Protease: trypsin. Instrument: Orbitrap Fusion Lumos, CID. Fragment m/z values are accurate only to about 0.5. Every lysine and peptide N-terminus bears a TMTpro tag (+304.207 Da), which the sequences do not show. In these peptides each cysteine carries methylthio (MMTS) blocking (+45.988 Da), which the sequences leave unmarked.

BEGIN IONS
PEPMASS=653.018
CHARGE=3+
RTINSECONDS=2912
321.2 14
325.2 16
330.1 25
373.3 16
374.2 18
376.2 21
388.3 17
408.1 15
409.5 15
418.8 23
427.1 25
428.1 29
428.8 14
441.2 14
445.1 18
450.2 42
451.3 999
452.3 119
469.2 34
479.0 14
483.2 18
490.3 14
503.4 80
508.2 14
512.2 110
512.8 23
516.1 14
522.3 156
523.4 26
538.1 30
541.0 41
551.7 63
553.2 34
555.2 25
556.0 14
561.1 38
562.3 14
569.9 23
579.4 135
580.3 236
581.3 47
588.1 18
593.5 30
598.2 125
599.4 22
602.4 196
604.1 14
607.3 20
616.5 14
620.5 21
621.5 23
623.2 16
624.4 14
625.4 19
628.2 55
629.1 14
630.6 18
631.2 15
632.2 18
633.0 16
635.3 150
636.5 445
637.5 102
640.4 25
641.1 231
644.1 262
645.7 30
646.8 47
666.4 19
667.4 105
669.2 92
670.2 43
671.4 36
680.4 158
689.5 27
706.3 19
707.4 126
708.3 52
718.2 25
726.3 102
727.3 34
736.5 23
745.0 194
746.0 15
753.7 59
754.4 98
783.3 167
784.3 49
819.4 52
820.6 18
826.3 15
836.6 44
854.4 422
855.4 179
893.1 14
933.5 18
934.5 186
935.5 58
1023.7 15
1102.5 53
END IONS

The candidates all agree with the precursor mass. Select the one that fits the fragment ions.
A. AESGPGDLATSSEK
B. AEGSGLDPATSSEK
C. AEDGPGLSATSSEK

Option B: AEGSGLDPATSSEK.

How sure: confident
Annotation: 376.2: b1, 451.3: y1, 452.3: y1 13C, 503.4: y7-18^2+, 512.2: y7^2+, 569.9: y8^2+, 580.3: y2, 581.3: y2 13C, 602.4: b10^2+, 636.5: b11-18^2+, 667.4: y3, 680.4: b12-18^2+, 745.0: b13-18^2+, 754.4: y4, 819.4: b6, 820.6: b6 13C, 855.4: y5, 934.5: b7, 935.5: b7 13C, 1102.5: b9